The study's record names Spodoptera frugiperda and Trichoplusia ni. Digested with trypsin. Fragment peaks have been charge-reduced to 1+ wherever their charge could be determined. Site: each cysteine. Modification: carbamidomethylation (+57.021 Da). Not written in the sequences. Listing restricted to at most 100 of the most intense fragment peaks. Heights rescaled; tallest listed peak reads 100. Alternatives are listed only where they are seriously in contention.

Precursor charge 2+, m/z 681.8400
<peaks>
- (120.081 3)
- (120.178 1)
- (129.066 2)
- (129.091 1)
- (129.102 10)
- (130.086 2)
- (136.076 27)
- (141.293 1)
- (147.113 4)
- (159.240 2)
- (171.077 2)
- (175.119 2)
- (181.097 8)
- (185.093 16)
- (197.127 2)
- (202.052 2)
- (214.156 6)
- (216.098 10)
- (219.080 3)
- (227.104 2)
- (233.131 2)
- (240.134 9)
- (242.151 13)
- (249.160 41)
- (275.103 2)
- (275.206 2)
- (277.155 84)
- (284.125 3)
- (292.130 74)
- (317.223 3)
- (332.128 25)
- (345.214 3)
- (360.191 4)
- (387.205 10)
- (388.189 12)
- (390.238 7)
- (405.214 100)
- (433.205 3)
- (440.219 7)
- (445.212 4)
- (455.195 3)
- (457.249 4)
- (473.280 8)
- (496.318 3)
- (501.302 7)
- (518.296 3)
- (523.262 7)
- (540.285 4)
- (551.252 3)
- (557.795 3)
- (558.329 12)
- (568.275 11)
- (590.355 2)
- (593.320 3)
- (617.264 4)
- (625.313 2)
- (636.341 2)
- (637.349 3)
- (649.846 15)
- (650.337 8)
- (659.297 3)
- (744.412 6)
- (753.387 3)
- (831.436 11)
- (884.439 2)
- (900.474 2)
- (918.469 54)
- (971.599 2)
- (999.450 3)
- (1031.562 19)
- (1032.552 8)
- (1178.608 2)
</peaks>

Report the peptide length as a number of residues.
The peptide has 12 residues.

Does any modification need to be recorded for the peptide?
Yes, modified as follows: acetylation on the N-terminus and oxidation on M3.

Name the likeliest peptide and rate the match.
  [Acetyl]-AAM[Oxidation]ISSWGPEKK - very high

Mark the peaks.
- y1-H2O, 129.102
- y1-NH3, 130.086
- y1, 147.113
- b2, 185.093
- y2, 275.206
- internal GPE, 284.125
- b3, 332.128
- b4, 445.212
- y4, 501.302
- y5, 558.329
- y11-CH4SO(2+), 593.320
- y11(2+), 625.313
- prec-CH4SO(2+), 649.846
- y6, 744.412
- y7, 831.436
- y8-H2O, 900.474
- y8, 918.469
- y9, 1031.562
- y10, 1178.608

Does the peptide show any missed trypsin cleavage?
1 missed: after K11.

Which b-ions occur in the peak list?
b2, b3 and b4.